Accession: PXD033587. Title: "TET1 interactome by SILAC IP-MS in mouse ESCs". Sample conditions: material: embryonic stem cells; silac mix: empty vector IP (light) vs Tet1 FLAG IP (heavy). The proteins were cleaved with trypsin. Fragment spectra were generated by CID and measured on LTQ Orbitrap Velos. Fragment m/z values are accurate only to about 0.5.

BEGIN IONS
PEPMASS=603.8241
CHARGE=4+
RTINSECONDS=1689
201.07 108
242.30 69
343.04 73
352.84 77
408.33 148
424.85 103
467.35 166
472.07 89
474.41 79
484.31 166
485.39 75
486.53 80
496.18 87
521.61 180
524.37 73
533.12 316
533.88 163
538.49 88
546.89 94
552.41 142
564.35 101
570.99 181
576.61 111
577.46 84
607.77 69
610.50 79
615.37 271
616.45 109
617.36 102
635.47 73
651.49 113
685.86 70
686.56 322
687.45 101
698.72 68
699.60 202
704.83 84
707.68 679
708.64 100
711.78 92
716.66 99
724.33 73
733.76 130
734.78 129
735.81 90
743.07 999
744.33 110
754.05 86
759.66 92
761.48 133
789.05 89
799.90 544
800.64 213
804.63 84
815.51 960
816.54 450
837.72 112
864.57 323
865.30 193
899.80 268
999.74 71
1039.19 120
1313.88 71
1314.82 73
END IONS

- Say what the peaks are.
  533.12 y4, 761.48 y6 +LD, 474.41 y7++ +W, 707.68 y11++, 472.07 y11+++, 743.07 y12++ +A, 799.90 y13++ +L, 576.61 y14+++ +E, 899.80 y15++ +A, 716.66 y18+++ +AFM, 484.31 b4, 615.37 b5 +M, 686.56 b6 +A, 815.51 b7 +E, 408.33 b7++, 733.76 b13++, 467.35 b4-NH3, 616.45 b5 13C, 687.45 b6 13C, 816.54 b7 13C

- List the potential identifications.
  * HQAFMAELASNK[Label:13C(6)15N(2)]EWLDK[Label:13C(6)15N(2)]IEK[Label:13C(6)15N(2)] (prob. 0.99)

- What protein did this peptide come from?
  Spectrin beta chain, non-erythrocytic 1 (Sptbn1, Q62261), residues 1316 to 1335.

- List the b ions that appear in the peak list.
  b4, b5, b6, b7 and b13.

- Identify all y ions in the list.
  y4, y6, y7, y11, y12, y13, y14, y15 and y18.